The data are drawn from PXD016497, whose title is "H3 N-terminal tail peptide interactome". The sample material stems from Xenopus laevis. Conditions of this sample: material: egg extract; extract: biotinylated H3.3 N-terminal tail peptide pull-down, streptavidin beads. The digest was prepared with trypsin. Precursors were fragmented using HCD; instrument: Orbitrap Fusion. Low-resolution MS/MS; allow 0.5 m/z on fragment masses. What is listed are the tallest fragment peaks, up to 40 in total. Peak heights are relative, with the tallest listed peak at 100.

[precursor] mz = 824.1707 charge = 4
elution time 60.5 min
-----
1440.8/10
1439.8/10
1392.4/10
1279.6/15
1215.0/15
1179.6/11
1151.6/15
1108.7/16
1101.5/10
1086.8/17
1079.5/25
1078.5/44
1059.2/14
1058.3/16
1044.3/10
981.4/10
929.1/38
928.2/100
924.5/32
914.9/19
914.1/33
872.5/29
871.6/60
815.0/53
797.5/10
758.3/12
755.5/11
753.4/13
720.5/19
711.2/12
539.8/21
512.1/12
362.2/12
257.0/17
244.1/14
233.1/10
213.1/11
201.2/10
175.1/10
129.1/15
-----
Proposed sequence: RPEIPNEYTREENLIPYTPDIQIHAER
Estimated probability: 0.90
PTMs: none; Chemical formula: C145H225N41O47; Calculated monoisotopic mass: 3292.6477 Da; Mass error: +1.8 ppm; Intensity explained: 60%
Assignments: 129.1 a1+; 175.1 y1+; 257.0 y4++; 512.1 y4+; 539.8 y9++; 720.5 y12++; 753.4 y6+; 758.3 b12++; 815.0 b13++; 871.6 b14++; 928.2 b15++; 981.4 y8+; 1058.3 b17++; 1078.5 y9+; 1079.5 y9+ 13C; 1108.7 b18++; 1179.6 y10+; 1215.0 b20++; 1439.8 y12+; 1440.8 y12+ 13C